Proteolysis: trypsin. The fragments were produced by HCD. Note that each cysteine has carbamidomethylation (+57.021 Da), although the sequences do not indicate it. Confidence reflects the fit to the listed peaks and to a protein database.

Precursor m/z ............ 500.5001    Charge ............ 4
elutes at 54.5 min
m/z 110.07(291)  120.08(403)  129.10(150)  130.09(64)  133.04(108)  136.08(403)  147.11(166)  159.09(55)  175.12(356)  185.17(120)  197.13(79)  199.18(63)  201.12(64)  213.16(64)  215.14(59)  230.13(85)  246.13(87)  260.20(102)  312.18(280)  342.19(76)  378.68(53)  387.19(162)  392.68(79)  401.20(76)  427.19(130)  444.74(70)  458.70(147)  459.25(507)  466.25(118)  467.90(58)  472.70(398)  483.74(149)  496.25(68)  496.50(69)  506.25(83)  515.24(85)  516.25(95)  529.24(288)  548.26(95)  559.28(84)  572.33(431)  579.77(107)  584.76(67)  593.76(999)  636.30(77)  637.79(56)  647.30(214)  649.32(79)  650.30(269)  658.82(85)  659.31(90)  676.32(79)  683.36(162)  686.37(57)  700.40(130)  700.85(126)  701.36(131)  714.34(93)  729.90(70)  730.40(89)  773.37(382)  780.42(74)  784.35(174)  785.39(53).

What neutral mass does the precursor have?
A neutral mass of 1997.971 Da follows from (m/z − 1.00728) × 4.

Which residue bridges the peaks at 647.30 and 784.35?
The distance between the peaks is 137.05, which fits the residue mass of histidine (H), 137.06.

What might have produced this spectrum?
RMMLDHCLELQLFHR [0.99]

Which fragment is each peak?
110.07 = imm H | 120.08 = imm F | 133.04 = imm C(cam) | 175.12 = y1 | 230.13 = y3^2 | 312.18 = y2 | 342.19 = y5-NH3^2 | 392.68 = b6^2 | 459.25 = y3 | 472.70 = b7^2 | 496.25 = prec-NH3^4 | 496.50 = prec-NH3^4 isotope | 515.24 = b4-NH3 | 516.25 = int. CLEL | 529.24 = b8^2 | 572.33 = y4 | 584.76 = b9-H2O^2 | 593.76 = b9^2 | 647.30 = b5 | 650.30 = b10^2 | 683.36 = y5-NH3 | 700.40 = y5 | 714.34 = b11^2 | 784.35 = b6

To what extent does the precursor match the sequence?
The m/z should be 500.5010 in theory, so the error is -1.9 ppm.

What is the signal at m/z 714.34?
The peak at m/z 714.34 belongs to b11^2, i.e. the first 11 residues (RMMLDHCLELQ), charge 2+.